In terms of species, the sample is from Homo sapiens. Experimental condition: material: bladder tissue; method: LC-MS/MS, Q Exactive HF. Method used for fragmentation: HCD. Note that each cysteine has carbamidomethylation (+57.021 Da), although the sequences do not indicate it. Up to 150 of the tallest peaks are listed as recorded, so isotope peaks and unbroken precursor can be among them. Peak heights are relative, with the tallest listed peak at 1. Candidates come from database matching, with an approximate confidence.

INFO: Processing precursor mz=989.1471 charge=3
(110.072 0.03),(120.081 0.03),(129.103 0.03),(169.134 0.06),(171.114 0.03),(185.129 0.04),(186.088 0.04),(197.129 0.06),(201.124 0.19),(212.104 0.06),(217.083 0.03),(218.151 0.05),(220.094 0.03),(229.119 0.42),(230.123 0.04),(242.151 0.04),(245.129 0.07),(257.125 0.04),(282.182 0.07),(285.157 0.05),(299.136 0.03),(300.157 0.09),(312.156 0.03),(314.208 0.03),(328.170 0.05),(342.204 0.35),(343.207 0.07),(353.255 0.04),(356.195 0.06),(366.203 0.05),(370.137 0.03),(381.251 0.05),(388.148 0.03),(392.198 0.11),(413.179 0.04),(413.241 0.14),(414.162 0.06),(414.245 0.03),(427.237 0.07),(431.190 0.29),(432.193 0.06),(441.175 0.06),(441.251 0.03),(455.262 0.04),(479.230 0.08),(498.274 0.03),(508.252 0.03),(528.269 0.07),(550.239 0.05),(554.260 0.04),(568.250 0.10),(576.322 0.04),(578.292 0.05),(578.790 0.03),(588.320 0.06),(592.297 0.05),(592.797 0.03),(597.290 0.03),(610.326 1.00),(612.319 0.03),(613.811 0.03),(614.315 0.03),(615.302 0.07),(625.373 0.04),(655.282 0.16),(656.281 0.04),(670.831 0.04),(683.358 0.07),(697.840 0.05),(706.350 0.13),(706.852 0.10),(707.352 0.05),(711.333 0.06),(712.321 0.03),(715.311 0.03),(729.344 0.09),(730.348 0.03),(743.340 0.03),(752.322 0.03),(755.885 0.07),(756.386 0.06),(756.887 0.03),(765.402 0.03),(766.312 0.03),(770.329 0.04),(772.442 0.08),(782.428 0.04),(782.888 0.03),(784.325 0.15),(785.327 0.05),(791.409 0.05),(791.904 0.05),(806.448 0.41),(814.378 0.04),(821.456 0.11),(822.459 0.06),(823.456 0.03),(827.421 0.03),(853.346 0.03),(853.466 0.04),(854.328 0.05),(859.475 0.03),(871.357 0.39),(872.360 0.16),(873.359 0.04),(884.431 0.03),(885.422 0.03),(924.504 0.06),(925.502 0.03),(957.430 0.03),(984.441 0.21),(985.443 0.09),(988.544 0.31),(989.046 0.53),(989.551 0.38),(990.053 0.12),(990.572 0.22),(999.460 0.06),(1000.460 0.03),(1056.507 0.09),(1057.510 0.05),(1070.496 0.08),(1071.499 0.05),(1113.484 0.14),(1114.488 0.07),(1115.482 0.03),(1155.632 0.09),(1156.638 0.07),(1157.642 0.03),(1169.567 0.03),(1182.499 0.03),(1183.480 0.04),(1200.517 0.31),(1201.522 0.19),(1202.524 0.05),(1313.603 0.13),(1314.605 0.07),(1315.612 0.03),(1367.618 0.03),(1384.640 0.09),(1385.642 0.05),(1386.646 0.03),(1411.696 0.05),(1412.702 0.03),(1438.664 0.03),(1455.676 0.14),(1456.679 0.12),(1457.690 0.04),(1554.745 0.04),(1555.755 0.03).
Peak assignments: 110.072 = immonium H, 171.114 = VA internal, 185.129 = IA internal, 186.088 = AN internal, 201.124 = a2, 212.104 = NP internal, 217.083 = SE internal, 220.094 = y2, 229.119 = b2, 230.123 = b2 isotope, 242.151 = AVA internal, 257.125 = ANA internal, 285.157 = VAN internal, 299.136 = SNP internal, 300.157 = IAD internal, 314.208 = a3, 328.170 = PMV internal, 342.204 = b3, 343.207 = b3 isotope, 356.195 = VANA internal, 388.148 = ADSN internal, 413.179 = y4-H2O, 413.241 = b4, 414.162 = y4-NH3, 414.245 = b4 isotope, 427.237 = PMVV internal, 431.190 = y4, 432.193 = y4 isotope, 441.175 = SESH internal, 498.274 = PMVVA internal, 528.269 = b5, 550.239 = y5-H2O, 568.250 = y5, 597.290 = b6-H2O, 612.319 = PMVVAN internal, 615.302 = b6, 655.282 = y6, 656.281 = y6 isotope, 711.333 = b7-H2O, 712.321 = b7-NH3, 729.344 = b7, 730.348 = b7 isotope, 766.312 = y7-H2O, 784.325 = y7, 785.327 = y7 isotope, 853.346 = y8-H2O, 854.328 = y8-NH3, 871.357 = y8, 872.360 = y8 isotope, 873.359 = y8 2nd isotope, 957.430 = b9, 984.441 = y9, 985.443 = y9 isotope, 1056.507 = b10, 1057.510 = b10 isotope, 1113.484 = y10, 1114.488 = y10 isotope, 1115.482 = y10 2nd isotope, 1182.499 = y11-H2O, 1183.480 = y11-NH3, 1200.517 = y11, 1201.522 = y11 isotope, 1202.524 = y11 2nd isotope, 1313.603 = y12, 1314.605 = y12 isotope, 1315.612 = y12 2nd isotope, 1367.618 = y13-NH3, 1384.640 = y13, 1385.642 = y13 isotope, 1386.646 = y13 2nd isotope, 1411.696 = b14, 1412.702 = b14 isotope, 1455.676 = y14, 1456.679 = y14 isotope, 1457.690 = y14 2nd isotope, 1554.745 = y15, 1555.755 = y15 isotope
Matches:
1. DLIADSNPMVVANAVAALSEISESHPNSN	99%
PTMs: none; Elemental formula: C124H201N35O47S; Calculated monoisotopic mass: 2964.4135 Da; Explained intensity: 51%; Backbone bonds with an ion: 21 of 28; From protein: AP-2 complex subunit beta (AP2B1, P63010)